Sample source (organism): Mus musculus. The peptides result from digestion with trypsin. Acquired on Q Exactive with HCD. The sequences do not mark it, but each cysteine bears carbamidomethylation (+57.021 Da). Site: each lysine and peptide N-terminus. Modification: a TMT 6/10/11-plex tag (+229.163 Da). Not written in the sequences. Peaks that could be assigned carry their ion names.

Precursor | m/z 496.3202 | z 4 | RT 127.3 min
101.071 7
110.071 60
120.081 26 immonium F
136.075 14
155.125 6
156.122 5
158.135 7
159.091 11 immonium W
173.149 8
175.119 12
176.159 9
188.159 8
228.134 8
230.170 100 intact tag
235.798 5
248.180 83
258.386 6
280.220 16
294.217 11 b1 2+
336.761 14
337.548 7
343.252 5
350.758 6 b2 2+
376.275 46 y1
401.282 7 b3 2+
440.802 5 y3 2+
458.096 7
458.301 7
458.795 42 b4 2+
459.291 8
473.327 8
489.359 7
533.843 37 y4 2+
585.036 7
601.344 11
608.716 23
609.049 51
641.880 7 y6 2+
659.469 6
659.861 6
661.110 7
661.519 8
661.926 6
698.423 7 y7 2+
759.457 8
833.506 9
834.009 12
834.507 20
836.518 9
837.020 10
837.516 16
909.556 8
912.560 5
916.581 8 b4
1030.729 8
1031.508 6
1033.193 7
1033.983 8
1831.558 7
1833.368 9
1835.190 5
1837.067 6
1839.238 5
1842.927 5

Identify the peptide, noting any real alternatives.
1. KLTDWFKK - 0.99

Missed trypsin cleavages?
The count is 2, after K1 and K7.

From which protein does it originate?
Stalled ribosome sensor GCN1 (Gcn1, E9PVA8), residues 424 to 431.

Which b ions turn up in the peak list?
b1, b2, b3 and b4.

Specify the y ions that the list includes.
y1, y3, y4, y6 and y7.